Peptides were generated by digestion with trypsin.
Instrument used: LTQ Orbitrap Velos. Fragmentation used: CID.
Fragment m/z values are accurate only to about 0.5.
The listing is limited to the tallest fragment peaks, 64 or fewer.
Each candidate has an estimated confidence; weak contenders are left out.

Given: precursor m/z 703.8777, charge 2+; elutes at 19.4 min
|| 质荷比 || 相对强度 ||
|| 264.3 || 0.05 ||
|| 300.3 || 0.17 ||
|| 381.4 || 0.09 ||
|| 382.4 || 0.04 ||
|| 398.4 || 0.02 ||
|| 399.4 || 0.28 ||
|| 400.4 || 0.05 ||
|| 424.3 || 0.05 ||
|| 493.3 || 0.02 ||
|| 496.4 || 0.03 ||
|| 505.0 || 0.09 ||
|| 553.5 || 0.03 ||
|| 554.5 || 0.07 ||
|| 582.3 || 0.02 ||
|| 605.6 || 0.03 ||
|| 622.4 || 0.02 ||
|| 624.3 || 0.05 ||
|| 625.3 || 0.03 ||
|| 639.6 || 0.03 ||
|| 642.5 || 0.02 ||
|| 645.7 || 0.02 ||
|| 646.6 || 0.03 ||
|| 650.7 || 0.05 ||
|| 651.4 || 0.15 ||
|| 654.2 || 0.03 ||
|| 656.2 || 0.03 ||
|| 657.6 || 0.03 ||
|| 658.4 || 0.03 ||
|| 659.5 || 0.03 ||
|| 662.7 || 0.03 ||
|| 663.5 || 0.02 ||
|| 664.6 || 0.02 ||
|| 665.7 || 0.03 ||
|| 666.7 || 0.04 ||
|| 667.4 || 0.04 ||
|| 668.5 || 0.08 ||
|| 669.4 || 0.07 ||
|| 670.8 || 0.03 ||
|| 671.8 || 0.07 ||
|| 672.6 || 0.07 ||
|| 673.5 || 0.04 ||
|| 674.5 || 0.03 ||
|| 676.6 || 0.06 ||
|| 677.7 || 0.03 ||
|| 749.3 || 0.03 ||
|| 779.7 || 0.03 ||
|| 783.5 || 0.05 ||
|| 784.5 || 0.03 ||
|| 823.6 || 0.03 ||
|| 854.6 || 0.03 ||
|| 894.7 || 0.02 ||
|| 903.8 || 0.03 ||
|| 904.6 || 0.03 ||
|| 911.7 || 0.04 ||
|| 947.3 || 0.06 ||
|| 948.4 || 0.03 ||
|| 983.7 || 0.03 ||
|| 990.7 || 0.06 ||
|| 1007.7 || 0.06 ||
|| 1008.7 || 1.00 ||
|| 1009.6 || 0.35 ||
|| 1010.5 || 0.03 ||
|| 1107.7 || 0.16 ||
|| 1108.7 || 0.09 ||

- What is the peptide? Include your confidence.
  YK[Label:13C(6)15N(2)]VPQTEEPTAK[Label:13C(6)15N(2)] - 0.99

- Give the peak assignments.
  y4	424.3
y5	553.5
y7	783.5
y9	1008.7
y9²⁺	505.0
y10	1107.7
b2	300.3
b3	399.4
b4	496.4
b7	854.6
b8	983.7
b3-H2O	381.4
b3 isotope	400.4
y7 isotope	784.5
y9 isotope	1009.6
y10 isotope	1108.7

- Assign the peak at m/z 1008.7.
  The signal at m/z 1008.7 corresponds to y9, namely the last 9 residues (PQTEEPTAK), charge 1+.

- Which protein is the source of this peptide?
  LINE-1 type transposase domain-containing protein 1 (L1td1, Q587J6), residues 512 to 523.